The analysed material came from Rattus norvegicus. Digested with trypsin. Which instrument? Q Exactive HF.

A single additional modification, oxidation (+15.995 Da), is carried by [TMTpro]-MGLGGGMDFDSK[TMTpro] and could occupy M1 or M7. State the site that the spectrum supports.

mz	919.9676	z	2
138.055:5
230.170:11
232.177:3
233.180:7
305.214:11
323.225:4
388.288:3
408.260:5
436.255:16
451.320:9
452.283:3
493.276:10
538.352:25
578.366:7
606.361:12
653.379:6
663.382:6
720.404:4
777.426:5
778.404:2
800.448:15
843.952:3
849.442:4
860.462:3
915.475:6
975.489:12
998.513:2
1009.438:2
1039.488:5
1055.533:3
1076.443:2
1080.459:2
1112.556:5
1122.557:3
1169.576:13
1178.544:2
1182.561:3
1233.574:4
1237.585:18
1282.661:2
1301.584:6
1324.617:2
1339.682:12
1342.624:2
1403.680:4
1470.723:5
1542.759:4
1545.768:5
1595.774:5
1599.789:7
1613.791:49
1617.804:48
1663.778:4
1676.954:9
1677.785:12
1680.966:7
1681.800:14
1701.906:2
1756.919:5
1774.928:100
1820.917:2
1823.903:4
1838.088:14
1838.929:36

Agreement with b1 at 436.255, b2 at 493.276 and b3 at 606.361 is found for M7 but not for M1. Position of the modification: M7. Written out: [TMTpro]-MGLGGGM[Oxidation]DFDSK[TMTpro].

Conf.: 99%
Fragment ions: 1838.929 [precursor]; 538.352 [y2]; 1237.585 [b10-CH4SO]; 436.255 [b1]; 800.448 [y4]; 1169.576 [y9-CH4SO]; 606.361 [b3]; 1339.682 [y11-CH4SO]; 975.489 [b8-CH4SO]; 305.214 [cleaved tag]; 493.276 [b2]; 451.320 [y1]; 578.366 [a3]; 663.382 [b4]; 653.379 [y3]; 915.475 [y5]; 1301.584 [b10]; 408.260 [a1]; 1112.556 [y8-CH4SO]; 1039.488 [b8]; 777.426 [b6]; 720.404 [b5]; 1233.574 [y9]; 1403.680 [y11]; 1055.533 [y7-CH4SO]; 1122.557 [b9-CH4SO]; 860.462 [b7-CH4SO]; 1324.617 [b11-CH4SO]; 998.513 [y6-CH4SO]; 1282.661 [y10-CH4SO]